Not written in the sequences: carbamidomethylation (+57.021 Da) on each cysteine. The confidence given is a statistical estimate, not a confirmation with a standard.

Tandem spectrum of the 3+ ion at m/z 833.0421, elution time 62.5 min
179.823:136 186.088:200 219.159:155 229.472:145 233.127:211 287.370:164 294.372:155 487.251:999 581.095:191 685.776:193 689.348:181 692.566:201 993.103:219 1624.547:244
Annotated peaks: b(2) 186.088; y(4) 487.251
Peptide matches: {"ANFTGTFLPYSCGDFNAFPNEK": "60%"}
Observed mass: 2496.104 Da

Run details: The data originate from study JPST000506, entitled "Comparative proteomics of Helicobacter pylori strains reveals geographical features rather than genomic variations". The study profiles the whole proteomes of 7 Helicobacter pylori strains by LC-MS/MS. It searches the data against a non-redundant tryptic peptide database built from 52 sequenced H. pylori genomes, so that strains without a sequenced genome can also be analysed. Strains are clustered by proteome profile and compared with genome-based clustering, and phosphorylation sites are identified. The sample: organism: Helicobacter pylori. Peptides were generated by digestion with trypsin.